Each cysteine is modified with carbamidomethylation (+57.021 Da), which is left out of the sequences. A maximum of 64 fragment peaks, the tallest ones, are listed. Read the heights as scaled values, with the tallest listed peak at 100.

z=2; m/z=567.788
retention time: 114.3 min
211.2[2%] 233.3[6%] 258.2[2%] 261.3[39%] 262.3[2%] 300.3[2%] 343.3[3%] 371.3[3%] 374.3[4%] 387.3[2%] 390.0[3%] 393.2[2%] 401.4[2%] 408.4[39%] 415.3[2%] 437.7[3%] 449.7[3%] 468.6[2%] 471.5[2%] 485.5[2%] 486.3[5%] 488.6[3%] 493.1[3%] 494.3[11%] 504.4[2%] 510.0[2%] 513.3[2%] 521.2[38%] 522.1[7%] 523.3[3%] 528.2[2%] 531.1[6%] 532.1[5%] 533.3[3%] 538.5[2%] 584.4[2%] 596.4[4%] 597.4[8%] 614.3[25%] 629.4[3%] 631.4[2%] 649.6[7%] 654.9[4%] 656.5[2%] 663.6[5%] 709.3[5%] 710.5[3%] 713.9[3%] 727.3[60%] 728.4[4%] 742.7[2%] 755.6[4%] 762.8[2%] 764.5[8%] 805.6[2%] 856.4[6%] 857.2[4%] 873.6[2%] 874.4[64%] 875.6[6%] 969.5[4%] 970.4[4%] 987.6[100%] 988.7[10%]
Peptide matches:
1) AEGLDQIFIE (firm)
Calculated mass: 1133.5605 Da
Bonds covered: 7 of 9
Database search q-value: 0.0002
Source protein: 3-isopropylmalate dehydratase (leu2, O14289)
Peak identities:
261.3: y2
408.4: y3
521.2: y4
764.5: y6
258.2: b3
371.3: b4
486.3: b5
614.3: b6
727.3: b7
874.4: b8
987.6: b9
631.4: y5-H2O
596.4: b6-H2O
597.4: b6-NH3
709.3: b7-H2O
856.4: b8-H2O
969.5: b9-H2O
343.3: a4
522.1: y4 M+1
728.4: b7 M+1
857.2: b8-H2O M+1
875.6: b8 M+1
988.7: b9 M+1

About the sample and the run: The origin of the sample is Schizosaccharomyces pombe OY26. Sample conditions: strain: oy26; material: whole cell lysate; extract: in-gel digest with GluC. enzyme=Glu-C. Acquisition details: instrument LTQ Orbitrap Elite, fragmentation CID. The fragment scans are low resolution (about ±0.5 m/z).